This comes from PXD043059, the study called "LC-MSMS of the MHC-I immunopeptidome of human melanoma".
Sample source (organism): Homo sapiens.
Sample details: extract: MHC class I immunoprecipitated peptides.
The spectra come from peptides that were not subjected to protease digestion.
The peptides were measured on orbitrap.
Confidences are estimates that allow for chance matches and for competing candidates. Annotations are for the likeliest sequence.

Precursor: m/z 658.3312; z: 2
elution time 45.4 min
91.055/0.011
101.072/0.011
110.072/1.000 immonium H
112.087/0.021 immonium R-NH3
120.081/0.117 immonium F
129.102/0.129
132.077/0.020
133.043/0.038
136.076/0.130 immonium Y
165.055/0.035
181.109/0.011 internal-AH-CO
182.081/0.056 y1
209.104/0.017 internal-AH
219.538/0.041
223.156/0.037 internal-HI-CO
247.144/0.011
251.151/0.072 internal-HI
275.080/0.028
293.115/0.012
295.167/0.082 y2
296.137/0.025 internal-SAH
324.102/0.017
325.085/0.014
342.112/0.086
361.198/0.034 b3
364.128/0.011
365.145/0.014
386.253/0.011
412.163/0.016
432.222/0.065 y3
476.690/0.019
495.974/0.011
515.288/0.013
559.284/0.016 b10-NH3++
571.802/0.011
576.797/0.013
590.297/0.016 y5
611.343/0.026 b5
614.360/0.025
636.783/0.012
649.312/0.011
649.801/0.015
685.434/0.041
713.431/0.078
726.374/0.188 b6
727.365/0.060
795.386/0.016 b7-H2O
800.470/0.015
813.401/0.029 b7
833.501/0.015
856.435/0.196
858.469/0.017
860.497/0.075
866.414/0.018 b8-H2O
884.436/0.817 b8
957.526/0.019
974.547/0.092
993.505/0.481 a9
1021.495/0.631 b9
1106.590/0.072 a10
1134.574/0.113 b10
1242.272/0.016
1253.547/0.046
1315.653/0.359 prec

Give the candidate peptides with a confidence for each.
{"GFRHIDSAHLY": "99%"}